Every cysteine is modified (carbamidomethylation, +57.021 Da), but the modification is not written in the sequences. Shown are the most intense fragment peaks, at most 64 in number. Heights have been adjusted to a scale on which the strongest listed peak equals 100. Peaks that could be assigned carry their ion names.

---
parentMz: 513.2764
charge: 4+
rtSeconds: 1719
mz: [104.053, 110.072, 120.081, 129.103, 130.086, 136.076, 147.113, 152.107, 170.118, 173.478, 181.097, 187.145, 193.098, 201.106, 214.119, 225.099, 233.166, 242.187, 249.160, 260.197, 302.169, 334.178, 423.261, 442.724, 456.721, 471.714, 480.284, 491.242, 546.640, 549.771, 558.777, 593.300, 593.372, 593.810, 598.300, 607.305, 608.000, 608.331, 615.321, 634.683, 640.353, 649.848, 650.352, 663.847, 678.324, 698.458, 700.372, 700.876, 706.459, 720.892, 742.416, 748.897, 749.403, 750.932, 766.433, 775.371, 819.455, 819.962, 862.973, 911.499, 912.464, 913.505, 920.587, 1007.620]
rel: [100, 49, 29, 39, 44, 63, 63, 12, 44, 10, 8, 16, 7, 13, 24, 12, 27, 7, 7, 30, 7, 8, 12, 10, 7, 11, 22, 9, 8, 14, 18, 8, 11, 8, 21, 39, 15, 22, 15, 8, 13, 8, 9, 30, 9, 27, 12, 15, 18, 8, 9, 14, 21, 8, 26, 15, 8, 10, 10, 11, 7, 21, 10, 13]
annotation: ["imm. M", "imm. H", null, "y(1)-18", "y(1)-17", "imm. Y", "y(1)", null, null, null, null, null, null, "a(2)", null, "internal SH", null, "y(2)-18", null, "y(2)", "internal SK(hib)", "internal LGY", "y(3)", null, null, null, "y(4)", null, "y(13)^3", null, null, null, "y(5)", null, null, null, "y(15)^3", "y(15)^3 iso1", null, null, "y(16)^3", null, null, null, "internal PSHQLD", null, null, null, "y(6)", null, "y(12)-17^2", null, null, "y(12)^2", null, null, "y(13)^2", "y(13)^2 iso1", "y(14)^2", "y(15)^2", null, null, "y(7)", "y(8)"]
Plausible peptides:
  MPPSHQLDHSK(hib)LLGYLK (confidence 90%)
Chemical formula: C93H148N24O26S; Calculated mass: 2049.0717 Da; Error: +2.3 ppm; Share of listed intensity explained: 53%; Backbone bonds with an ion: 13 of 16; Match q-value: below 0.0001; Protein: Rho GTPase-activating protein 1 (Arhgap1, Q5FWK3); Position in protein: 93-109; Protein's organism: Mus musculus; Precursor neutral mass: 2049.076 Da; Order not fixed by the main ion series: Q6-H9

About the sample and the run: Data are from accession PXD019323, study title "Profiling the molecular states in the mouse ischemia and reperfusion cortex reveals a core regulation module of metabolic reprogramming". The material is from Mus musculus. Digestion of the proteins employed trypsin. MS2 spectra: HCD, acquired on Q Exactive Plus.